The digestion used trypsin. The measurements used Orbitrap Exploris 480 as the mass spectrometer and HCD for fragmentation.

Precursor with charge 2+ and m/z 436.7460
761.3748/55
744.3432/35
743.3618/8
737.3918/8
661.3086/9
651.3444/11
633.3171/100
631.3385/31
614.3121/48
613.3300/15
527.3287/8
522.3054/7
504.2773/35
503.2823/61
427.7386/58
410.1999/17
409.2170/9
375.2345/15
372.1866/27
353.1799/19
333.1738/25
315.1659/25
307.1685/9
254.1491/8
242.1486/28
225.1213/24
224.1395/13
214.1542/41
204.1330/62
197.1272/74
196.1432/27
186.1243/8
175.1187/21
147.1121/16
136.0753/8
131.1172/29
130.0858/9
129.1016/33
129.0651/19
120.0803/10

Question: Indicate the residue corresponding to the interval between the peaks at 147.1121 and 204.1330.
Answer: Peak-to-peak difference 57.0209; matches glycine (G), residue mass 57.0215.

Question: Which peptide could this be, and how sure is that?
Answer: QIQGIEGK
Certainty: near certain, 99%

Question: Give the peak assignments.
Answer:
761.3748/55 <unknown>
744.3432/35 <unknown>
743.3618/8 <unknown>
737.3918/8 <unknown>
661.3086/9 <unknown>
651.3444/11 <b6-18>
633.3171/100 <unknown>
631.3385/31 <y6>
614.3121/48 <y6-17>
613.3300/15 <y6-18>
527.3287/8 <unknown>
522.3054/7 <b5-18>
504.2773/35 <unknown>
503.2823/61 <y5>
427.7386/58 <parent-18^2>
410.1999/17 <b4-17>
409.2170/9 <b4-18>
375.2345/15 <unknown>
372.1866/27 <unknown>
353.1799/19 <b3-17>
333.1738/25 <y3>
315.1659/25 <y3-18>
307.1685/9 <y6-18^2>
254.1491/8 <unknown>
242.1486/28 <b2>
225.1213/24 <b2-17>
224.1395/13 <b2-18>
214.1542/41 <a2>
204.1330/62 <y2>
197.1272/74 <unknown>
196.1432/27 <unknown>
186.1243/8 <y2-18>
175.1187/21 <unknown>
147.1121/16 <y1>
136.0753/8 <unknown>
131.1172/29 <unknown>
130.0858/9 <y1-17>
129.1016/33 <y1-18>
129.0651/19 <unknown>
120.0803/10 <unknown>

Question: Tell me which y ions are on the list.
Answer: y1, y2, y3, y5 and y6.